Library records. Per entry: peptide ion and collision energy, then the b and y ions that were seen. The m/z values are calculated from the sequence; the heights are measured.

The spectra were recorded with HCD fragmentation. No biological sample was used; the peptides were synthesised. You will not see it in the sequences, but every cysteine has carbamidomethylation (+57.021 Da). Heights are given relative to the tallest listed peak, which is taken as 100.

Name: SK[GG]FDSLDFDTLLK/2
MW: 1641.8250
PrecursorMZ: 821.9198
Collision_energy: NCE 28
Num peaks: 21
147.113 11 y(1)
260.197 11 y(2)
330.177 40 b(2)
474.329 10 y(4)
477.246 26 b(3)
589.356 6 y(5)
592.273 11 b(4)
679.305 4 b(5)
692.325 3 b(11)(2+)
736.424 13 y(6)
778.404 11 y(12)(2+)
792.389 9 b(6)
851.451 24 y(7)
907.416 6 b(7)
964.535 10 y(8)
1051.567 30 y(9)
1166.594 46 y(10)
1169.511 4 b(9)
1313.662 100 y(11)
1383.643 7 b(11)
1496.727 5 b(12)

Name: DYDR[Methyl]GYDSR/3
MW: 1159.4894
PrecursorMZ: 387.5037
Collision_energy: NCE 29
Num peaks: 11
175.119 11 y(1)
262.151 100 y(2)
279.098 3 b(2)
377.178 23 y(3)
384.193 27 y(6)(2+)
441.707 90 y(7)(2+)
523.239 16 y(8)(2+)
540.241 3 y(4)
597.263 10 y(5)
621.263 45 b(5)
784.326 8 b(6)

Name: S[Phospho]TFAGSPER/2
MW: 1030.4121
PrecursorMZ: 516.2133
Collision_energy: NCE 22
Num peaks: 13
175.119 2 y(1)
269.053 8 b(2)
382.190 20 y(7)(2+)
401.214 21 y(3)
416.122 37 b(3)
487.159 15 b(4)
488.246 18 y(4)
544.180 2 b(5)
545.268 100 y(5)
616.305 88 y(6)
631.212 1 b(6)
763.373 25 y(7)
864.421 1 y(8)